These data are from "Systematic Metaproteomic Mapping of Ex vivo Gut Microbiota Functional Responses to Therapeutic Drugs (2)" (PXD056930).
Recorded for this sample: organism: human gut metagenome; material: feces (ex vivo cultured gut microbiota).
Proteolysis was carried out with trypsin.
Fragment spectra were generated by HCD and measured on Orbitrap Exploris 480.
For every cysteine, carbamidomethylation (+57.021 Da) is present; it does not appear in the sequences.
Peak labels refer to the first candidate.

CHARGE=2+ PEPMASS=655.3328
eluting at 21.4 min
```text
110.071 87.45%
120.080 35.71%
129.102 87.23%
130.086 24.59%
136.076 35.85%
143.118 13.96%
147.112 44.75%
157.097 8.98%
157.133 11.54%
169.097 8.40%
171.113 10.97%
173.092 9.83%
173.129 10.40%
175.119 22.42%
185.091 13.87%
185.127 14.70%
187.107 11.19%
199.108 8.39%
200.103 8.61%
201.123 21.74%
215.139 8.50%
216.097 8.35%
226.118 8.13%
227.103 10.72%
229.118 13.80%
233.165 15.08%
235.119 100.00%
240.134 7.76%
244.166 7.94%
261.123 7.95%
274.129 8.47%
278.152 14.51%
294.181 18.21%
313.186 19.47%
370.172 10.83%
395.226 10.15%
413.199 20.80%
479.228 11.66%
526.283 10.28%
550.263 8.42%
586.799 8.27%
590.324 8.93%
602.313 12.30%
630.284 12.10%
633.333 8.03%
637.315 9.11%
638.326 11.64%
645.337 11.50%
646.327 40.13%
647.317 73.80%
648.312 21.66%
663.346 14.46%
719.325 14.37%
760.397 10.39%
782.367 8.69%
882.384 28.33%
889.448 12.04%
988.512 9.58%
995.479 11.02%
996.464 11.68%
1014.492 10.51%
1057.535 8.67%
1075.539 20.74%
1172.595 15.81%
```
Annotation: y1 (147.11), y2 (278.15), y4 (479.23), y6 (647.32), y8 (889.45), y9 (988.51), y10 (1075.54), y11 (1172.60), y11++ (586.80), b2 (235.12), b5 (550.26), b6 (663.35), b7 (760.40), y1-H2O (129.10), y1-NH3 (130.09), y2-NH3 (261.12), y6-NH3 (630.28), y10-H2O (1057.54), b6-H2O (645.34), b10-H2O (1014.49), precursor-H2O++ (646.33), internal PS-CO (157.10), internal PA (169.10), internal PS (185.09), internal SV (187.11), internal VE-CO (201.12), internal VE (229.12), internal PASN (370.17), internal PSVE (413.20), internal PSVEI (526.28), H immonium (110.07)
Candidate: HPSVEIPASNMK
Reliability: 99%
Other possibilities: none
Modified residues: none | Chemical formula: C56H92N16O18S | Measured neutral mass: 1308.651 Da | Order not fixed by the main ion series: S9-N10